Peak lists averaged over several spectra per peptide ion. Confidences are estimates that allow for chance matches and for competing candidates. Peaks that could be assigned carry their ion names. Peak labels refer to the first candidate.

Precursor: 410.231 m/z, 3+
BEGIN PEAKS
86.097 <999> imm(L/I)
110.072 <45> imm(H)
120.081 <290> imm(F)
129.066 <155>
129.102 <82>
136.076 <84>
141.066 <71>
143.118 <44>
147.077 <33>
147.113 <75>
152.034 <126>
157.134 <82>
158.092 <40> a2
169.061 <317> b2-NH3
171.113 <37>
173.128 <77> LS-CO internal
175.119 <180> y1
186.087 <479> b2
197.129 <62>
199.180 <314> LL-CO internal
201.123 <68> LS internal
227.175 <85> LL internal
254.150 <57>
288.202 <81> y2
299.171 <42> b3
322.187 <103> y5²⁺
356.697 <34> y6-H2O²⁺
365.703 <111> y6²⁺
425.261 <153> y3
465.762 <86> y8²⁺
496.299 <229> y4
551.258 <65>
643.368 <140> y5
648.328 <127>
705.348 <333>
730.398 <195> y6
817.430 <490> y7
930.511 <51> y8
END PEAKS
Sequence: GQLLSSFAHLR
Reliability: 99%
Modified residues: none
Elemental formula: C55H89N17O15
Calculated monoisotopic mass: 1227.6724 Da
Share of listed intensity explained: 76%
Source protein: Formate dehydrogenase, nitrate-inducible, major subunit (fdnG, P24183)
Order taken from the database: G1-Q2

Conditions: This sample is of Escherichia coli origin. The fragments were produced by HCD.